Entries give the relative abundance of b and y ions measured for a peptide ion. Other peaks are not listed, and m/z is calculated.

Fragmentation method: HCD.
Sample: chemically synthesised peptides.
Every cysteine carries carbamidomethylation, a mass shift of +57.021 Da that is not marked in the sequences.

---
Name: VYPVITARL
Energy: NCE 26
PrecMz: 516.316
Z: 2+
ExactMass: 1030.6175
mz: [263.1390,385.2502,460.2878,466.7818,573.3719,672.4403,769.4930]
y: [90,1000,70,50,230,60,430]
assignment: ["b_2","y_7 2+","y_4","y_8 2+","y_5","y_6","y_7"]

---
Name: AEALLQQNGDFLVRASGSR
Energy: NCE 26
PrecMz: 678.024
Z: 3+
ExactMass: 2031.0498
mz: [201.0870,272.1241,317.1750,385.2082,423.2512,496.7854,498.2922,554.2989,582.8096,626.3508,639.8311,703.8604,754.4094,767.8896,824.4317,880.9738,916.4923,992.5636]
y: [160,370,10,250,10,80,120,10,90,50,290,520,30,1000,820,170,180,10]
assignment: ["b_2","b_3","y_6 2+","b_4","y_8 2+","y_9 2+","b_5","y_10 2+","y_11 2+","b_6","y_12 2+","y_13 2+","b_7","y_14 2+","y_15 2+","y_16 2+","y_17 2+","y_9"]

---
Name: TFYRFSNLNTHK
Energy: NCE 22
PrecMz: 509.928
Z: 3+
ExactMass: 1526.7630
mz: [249.1234,499.2623,558.7991,612.3464,640.3307,713.8649,916.4312]
y: [158,79,26,26,1000,158,26]
assignment: ["b_2","y_4","y_9 2+","y_5","y_10 2+","y_11 2+","b_7"]

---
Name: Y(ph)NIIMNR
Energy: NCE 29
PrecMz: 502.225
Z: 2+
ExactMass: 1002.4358
mz: [175.1190,289.1619,358.0799,420.2024,471.1639,533.2864,584.2480,646.3705,760.4134]
y: [110,220,700,750,350,1000,10,420,50]
assignment: ["y_1","y_2","b_2","y_3","b_3","y_4","b_4","y_5","y_6"]

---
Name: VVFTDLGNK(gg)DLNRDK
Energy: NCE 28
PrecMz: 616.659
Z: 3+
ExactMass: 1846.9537
mz: [147.1128,199.1441,346.2125,532.2838,558.7914,587.3022,643.8442,645.3679,701.3577,751.8815,760.3948,825.4157,874.9500,1002.5327,1173.5970]
y: [20,180,10,20,10,70,140,30,160,260,30,1000,110,10,40]
assignment: ["y_1","b_2","b_3","y_4","y_8 2+","y_9 2+","y_10 2+","y_5","y_11 2+","y_12 2+","y_6","y_13 2+","y_14 2+","y_7","y_9"]